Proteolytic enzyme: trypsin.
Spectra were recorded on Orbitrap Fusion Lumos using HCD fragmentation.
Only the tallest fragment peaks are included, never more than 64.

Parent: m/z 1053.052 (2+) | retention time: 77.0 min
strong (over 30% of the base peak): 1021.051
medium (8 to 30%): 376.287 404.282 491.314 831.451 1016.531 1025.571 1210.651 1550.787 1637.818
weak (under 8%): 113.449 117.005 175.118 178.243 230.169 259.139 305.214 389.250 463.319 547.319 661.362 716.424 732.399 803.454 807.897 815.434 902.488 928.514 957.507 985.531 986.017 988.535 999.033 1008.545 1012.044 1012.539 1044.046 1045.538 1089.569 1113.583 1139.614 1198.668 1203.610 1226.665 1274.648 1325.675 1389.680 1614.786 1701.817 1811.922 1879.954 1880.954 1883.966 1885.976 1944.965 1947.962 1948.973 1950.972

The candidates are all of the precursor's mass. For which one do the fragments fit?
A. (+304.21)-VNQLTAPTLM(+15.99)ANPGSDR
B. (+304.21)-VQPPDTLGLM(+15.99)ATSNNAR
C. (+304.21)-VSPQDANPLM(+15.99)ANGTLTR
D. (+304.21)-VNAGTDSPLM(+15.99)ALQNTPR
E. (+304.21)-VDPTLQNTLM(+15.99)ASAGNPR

(+304.21)-VSPQDANPLM(+15.99)ANGTLTR, labeled C. How many b and y ions match? 3 for A, 3 for B, 20 for C, 3 for D and 3 for E.

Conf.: high, 99%
Fragment annotation: p-CH4SO^2 (1021.051), b1 (404.282), b2 (491.314), y12-CH4SO (1210.651), b5 (831.451), y15-CH4SO (1550.787), y10-CH4SO (1025.571), b7 (1016.531), y16-CH4SO (1637.818), a1 (376.287), y12 (1274.648), y10 (1089.569), y7 (732.399), intact tag (305.214), y16 (1701.817), y15 (1614.786), b6 (902.488), y11-CH4SO (1139.614), y13-CH4SO (1325.675), y8-CH4SO (815.434), b4 (716.424), y1 (175.118), a7 (988.535), y11 (1203.610), b9 (1226.665), p-H2O^2 (1044.046), y5 (547.319), y6 (661.362), b15-H2O (1811.922), a9 (1198.668), y2-NH3 (259.139), a2 (463.319), y3 (389.250), y9-CH4SO (928.514), y13 (1389.680), b8 (1113.583), a5 (803.454), y15^2 (807.897)